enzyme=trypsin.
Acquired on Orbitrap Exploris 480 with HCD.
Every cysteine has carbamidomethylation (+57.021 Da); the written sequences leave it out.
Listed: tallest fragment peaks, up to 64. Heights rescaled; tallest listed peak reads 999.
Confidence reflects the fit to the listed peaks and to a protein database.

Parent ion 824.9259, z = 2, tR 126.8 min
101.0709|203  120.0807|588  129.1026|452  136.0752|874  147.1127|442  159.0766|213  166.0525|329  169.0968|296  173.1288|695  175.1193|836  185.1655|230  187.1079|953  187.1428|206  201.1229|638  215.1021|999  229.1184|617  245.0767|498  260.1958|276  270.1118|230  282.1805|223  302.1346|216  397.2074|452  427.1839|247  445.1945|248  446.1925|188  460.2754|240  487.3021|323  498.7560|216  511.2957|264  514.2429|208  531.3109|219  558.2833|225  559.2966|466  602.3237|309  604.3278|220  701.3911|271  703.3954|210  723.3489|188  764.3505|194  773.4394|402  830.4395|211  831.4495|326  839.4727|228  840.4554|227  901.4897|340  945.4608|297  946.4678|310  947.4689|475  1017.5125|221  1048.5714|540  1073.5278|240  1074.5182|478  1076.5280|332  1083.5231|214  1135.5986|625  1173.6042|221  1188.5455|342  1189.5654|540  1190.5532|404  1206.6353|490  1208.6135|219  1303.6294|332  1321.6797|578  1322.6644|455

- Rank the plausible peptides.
  DVLDASFQELAAELK
P(correct): 99%

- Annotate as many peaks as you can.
  Imm-Q 101.0709, Imm-F 120.0807, y1-H2O 129.1026, y1 147.1127, a2 187.1079, b2 215.1021, y2 260.1958, y4 460.2754, b5 514.2429, y5 531.3109, y10-H2O²⁺ 559.2966, y7 773.4394, y8 901.4897, y9 1048.5714, y10 1135.5986, b11 1189.5654, y11 1206.6353

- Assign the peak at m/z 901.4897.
  At m/z 901.4897 the ion is y8, which denotes the last 8 residues (QELAAELK), charge 1+.

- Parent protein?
  Ribonuclease P protein component (rnpA, Q1MM57, Rhizobium johnstonii), residues 95 to 109 (other genes whose proteins hold it: 1).